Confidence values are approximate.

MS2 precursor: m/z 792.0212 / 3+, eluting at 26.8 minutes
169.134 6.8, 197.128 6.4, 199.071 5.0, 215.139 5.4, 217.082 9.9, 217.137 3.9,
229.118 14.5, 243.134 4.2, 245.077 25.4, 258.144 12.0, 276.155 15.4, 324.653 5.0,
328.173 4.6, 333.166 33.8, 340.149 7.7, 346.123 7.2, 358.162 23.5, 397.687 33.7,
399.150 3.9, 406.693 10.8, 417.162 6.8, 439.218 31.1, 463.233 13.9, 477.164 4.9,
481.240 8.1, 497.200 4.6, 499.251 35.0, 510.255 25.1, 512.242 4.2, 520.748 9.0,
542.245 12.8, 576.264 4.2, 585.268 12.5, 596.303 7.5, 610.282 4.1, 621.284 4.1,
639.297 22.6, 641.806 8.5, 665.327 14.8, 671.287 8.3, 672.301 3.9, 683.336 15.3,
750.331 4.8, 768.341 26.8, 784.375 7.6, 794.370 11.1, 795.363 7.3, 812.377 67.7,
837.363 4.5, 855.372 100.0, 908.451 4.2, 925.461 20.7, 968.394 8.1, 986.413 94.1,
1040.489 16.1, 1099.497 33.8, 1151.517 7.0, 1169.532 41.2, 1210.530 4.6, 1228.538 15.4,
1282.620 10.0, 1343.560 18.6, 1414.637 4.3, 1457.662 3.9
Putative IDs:
  (ac)-M(ox)TLSNPSELDELMSEEAYEK (good)
Monoisotopic mass: 2373.0240 Da
Intensity explained: 56%
Backbone bonds with an ion: 10 of 19
Precursor neutral mass: 2373.042 Da
Stretches of unproven order: M1-L9, E19-K20
Assignments: int. TL-H2O at 197.128 | int. SE-H2O at 199.071 | int. TL at 215.139 | int. SE at 217.082 | int. LD at 229.118 | int. EL at 243.134 | int. DE at 245.077 | y2-H2O at 258.144 | y2 at 276.155 | int. ELD-H2O at 340.149 | int. SEE at 346.123 | int. ELD at 358.162 | int. SEEA at 417.162 | y3 at 439.218 | int. MSEE at 477.164 | y4 at 510.255 | int. PSELD at 542.245 | y5-H2O at 621.284 | y5 at 639.297 | int. PSELDE at 671.287 | y6-H2O at 750.331 | y6 at 768.341 | y7-H2O at 837.363 | y7 at 855.372 | y8-H2O at 968.394 | y8 at 986.413 | y9 at 1099.497 | y10-H2O at 1210.530 | y10 at 1228.538 | y11 at 1343.560

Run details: The sample was sourced from Homo sapiens. Cells lysed in 8 M urea, 50 mM NH4HCO3 and 5 mM IAA; sequential Lys-C/trypsin in-solution digestion; C18 Sep-Pak cleanup; 24 fractions; LC-MS/MS on Q Exactive; Mascot search against Swiss-Prot. The sample: run type: fraction series; strain: Hep3B; material: cells; health: hepatocellular carcinoma; method: Q Exactive, data-dependent LC-MS/MS; fraction: fraction 21. Method used for fragmentation: HCD.